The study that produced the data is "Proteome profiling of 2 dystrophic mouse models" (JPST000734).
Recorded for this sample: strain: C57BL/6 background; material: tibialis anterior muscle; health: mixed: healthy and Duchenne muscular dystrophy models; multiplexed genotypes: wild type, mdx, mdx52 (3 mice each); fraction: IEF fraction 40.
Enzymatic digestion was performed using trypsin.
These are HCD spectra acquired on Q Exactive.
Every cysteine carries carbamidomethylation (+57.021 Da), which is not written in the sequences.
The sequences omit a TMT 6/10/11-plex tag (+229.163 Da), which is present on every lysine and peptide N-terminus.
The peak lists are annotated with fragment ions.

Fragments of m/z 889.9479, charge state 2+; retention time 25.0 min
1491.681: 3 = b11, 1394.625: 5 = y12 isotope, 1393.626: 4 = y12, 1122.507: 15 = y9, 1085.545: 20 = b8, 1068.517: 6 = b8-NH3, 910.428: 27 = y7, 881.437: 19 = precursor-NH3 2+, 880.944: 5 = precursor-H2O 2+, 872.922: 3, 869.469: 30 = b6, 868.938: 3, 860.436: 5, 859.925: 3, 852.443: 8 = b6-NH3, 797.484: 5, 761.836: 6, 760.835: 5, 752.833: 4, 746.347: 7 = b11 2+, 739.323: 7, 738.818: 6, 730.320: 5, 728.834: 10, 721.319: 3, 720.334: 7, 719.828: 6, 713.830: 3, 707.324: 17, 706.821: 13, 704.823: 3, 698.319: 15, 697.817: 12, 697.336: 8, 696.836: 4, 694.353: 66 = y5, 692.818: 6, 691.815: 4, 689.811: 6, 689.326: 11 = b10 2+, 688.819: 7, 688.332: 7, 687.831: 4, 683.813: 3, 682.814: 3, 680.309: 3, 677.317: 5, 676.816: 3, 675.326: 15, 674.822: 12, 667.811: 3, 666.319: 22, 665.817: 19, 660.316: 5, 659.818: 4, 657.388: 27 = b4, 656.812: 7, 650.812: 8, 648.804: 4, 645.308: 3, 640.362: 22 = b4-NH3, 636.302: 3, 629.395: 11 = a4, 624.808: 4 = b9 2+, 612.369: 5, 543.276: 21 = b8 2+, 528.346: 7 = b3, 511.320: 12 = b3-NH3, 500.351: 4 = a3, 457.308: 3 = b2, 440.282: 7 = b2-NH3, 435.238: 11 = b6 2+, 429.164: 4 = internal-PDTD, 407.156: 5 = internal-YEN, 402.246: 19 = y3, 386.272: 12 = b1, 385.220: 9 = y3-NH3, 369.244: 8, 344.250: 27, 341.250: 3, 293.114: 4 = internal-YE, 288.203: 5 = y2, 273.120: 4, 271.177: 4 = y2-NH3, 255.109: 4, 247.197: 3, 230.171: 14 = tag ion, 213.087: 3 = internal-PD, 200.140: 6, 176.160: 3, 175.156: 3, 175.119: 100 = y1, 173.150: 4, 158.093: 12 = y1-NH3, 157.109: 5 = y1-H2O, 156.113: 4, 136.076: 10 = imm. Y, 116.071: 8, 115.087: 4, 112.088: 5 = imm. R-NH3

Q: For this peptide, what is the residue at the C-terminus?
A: Arginine, symbol R.

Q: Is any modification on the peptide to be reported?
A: The answer is no.

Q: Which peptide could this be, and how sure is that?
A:
1. RAAEPDTDYENLR - 99%

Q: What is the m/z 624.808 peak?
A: The ion b9 2+ gives the peak at m/z 624.808; it corresponds to the first 9 residues (RAAEPDTDY), charge 2+.

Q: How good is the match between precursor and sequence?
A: The mass error is +0.8 ppm, as the calculated m/z is 889.9472.

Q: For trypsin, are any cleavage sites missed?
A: No cut occurred after R1, so the count is 1.

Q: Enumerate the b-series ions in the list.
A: b1, b2, b3, b4, b6, b8, b9, b10 and b11.